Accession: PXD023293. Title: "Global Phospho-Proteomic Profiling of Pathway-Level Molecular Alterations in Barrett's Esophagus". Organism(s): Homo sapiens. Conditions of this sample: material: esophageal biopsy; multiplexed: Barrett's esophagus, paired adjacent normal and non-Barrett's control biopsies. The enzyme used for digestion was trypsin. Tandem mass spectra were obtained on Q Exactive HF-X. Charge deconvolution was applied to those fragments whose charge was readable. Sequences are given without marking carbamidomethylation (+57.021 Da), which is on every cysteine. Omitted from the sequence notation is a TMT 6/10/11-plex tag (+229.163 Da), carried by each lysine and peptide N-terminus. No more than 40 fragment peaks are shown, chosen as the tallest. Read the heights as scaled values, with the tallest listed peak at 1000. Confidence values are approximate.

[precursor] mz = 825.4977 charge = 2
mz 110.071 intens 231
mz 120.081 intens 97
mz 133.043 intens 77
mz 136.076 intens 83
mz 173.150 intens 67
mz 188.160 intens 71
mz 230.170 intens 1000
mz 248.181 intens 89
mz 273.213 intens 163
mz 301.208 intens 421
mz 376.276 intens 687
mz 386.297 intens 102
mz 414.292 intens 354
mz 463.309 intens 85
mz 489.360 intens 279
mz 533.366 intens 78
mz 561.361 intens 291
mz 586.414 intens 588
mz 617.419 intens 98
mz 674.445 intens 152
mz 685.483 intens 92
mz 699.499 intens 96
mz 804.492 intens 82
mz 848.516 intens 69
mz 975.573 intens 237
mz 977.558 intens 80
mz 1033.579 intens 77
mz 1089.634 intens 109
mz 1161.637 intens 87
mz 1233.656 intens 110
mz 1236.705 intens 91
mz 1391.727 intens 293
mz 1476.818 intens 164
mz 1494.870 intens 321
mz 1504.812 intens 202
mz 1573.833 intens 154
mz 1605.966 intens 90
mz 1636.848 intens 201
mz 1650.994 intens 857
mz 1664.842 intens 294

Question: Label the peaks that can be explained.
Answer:
y1 +K: 376.276
y2 +L: 489.360
y3 +Q: 617.419
y7: 1089.634
y8 +F: 1236.705
b1 +A: 301.208
b2 +L: 414.292
b3 +F: 561.361
b4 +L: 674.445
b7 +ETE: 1033.579
b8 +Q: 1161.637
a1: 273.213
a2: 386.297
a3: 533.366
Imm-F: 120.081
whole tag: 230.170

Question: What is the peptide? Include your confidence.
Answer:
* ALFLETEQLK - confident, 99%

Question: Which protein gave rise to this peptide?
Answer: CD166 antigen (ALCAM, Q13740), residues 143 to 152.

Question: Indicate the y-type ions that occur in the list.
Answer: y1, y2, y3, y7 and y8.

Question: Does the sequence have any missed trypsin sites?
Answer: It has none.